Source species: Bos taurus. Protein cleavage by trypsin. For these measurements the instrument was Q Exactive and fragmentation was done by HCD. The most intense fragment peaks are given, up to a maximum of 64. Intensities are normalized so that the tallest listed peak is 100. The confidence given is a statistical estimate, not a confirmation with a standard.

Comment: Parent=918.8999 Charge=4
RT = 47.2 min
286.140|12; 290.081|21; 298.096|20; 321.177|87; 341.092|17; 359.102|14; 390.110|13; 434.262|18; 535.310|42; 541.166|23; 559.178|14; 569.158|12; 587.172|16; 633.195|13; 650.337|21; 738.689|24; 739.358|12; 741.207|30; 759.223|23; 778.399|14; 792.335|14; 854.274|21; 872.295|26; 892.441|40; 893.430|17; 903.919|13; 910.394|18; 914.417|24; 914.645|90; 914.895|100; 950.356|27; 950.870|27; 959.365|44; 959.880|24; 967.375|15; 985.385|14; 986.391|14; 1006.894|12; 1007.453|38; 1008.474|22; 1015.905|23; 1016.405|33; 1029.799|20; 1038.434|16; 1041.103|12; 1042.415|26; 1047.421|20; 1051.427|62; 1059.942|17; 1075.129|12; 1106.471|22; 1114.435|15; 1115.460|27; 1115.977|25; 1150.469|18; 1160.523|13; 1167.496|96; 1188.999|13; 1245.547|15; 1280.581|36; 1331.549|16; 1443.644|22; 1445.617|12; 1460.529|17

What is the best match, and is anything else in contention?
EC[Carbamidomethyl]C[Carbamidomethyl]HGDLLEC[Carbamidomethyl]ADDRADLAKYIC[Carbamidomethyl]DNQDTISSK, probability 99%

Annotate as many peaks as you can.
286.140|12 internal-GDL; 290.081|21 b2; 298.096|20 internal-C[Carbamidomethyl]H; 321.177|87 y3; 341.092|17 n/a; 359.102|14 n/a; 390.110|13 internal-C[Carbamidomethyl]DN; 434.262|18 y4; 535.310|42 y5; 541.166|23 n/a; 559.178|14 a4; 569.158|12 b4-H2O; 587.172|16 b4; 633.195|13 n/a; 650.337|21 y6; 738.689|24 n/a; 739.358|12 n/a; 741.207|30 b6-H2O; 759.223|23 b6; 778.399|14 y7; 792.335|14 n/a; 854.274|21 n/a; 872.295|26 b7; 892.441|40 y8; 893.430|17 n/a; 903.919|13 n/a; 910.394|18 n/a; 914.417|24 n/a; 914.645|90 prec-NH3++++; 914.895|100 prec-NH3++++ isotope; 950.356|27 b16-H2O++; 950.870|27 n/a; 959.365|44 b16++; 959.880|24 n/a; 967.375|15 b8-H2O; 985.385|14 b8; 986.391|14 b8 isotope; 1006.894|12 b17-H2O++; 1007.453|38 n/a; 1008.474|22 n/a; 1015.905|23 b17++; 1016.405|33 b17++ isotope; 1029.799|20 n/a; 1038.434|16 n/a; 1041.103|12 n/a; 1042.415|26 b18-H2O++; 1047.421|20 n/a; 1051.427|62 b18++; 1059.942|17 n/a; 1075.129|12 n/a; 1106.471|22 b19-H2O++; 1114.435|15 b9; 1115.460|27 b19++; 1115.977|25 n/a; 1150.469|18 y10-NH3; 1160.523|13 n/a; 1167.496|96 y10; 1188.999|13 n/a; 1245.547|15 n/a; 1280.581|36 y11; 1331.549|16 n/a; 1443.644|22 y12; 1445.617|12 n/a; 1460.529|17 b12

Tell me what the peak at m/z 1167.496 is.
m/z 1167.496 is labelled y10, which refers to the last 10 residues (CDNQDTISSK), charge 1+.

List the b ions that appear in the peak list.
b2, b4, b6, b7, b8, b9, b12, b16, b17, b18 and b19.

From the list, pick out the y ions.
y3, y4, y5, y6, y7, y8, y10, y11 and y12.